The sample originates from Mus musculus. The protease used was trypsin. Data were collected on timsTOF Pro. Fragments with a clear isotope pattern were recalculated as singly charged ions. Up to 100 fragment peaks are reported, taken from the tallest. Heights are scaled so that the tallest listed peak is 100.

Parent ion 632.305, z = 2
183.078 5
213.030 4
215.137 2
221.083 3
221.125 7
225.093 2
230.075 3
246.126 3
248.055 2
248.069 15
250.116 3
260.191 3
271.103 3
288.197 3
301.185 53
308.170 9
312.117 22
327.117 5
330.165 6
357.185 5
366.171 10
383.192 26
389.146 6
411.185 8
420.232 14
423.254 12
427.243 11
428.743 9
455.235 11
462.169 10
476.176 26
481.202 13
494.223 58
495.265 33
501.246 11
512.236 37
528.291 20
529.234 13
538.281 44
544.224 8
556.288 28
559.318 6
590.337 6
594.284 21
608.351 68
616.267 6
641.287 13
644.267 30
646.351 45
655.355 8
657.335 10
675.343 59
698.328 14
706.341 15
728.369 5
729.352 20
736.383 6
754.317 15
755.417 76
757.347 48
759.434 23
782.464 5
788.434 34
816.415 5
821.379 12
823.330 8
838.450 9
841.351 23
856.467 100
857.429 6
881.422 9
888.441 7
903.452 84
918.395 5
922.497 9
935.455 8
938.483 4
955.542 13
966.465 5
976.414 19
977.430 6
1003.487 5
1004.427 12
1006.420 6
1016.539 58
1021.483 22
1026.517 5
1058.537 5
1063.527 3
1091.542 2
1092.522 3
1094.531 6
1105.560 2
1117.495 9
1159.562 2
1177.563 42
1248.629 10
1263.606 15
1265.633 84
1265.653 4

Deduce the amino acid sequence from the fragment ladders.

The precursor, m/z 632.305 with charge state 2+, has neutral mass 1262.595 Da.

We read the y series from the C-terminus, starting from water plus a proton (19.018):
y? 423.254: +404.236 = an unresolved gap
y? 538.281: +115.027 = D
y? 675.343: +137.062 = H
y? 788.434: +113.091 = L/I
y? 903.452: +115.018 = D
y? 1016.539: +113.087 = L/I
Spacing between the final y ion and MH+: 247.06 = a gap consistent with C(+57.02) + S

Here is the b series, read from the N-terminus and starting from a proton (1.007):
b2 248.069: +247.062 = a gap consistent with C(+57.02) + S
b4 476.176: +228.107 = a gap consistent with D + L/I, or E + V, or M + P
b? 841.351: +365.175 = an unresolved gap
b? 1004.427: +163.076 = Y
b? 1117.495: +113.068 = L/I
Remaining mass between the last b ion and MH+ - H2O: 128.10 = K

Together the steps give <247.062>LDLHDYLK, with each open stretch written as its mass. L stands for leucine or isoleucine, which have the same mass.

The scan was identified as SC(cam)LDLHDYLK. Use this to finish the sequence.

SC(cam) weighs 247.063, for the gap of 247.062.
Its calculated mass is 1262.597 Da, and the precursor gives 1262.595.

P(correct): 0.99
Fragment matches: b2 (248.07) | internal-C(cam)LD (389.15) | y3 (423.25) | b4 (476.18) | internal-DLHD (481.20) | y4 (538.28) | y5-H2O (657.34) | y5 (675.34) | y6 (788.43) | b7-H2O (823.33) | b7 (841.35) | y7 (903.45) | a8 (976.41) | b8 (1004.43) | y8 (1016.54) | b9 (1117.50) | y9-NH3 (1159.56) | precursor (1263.61)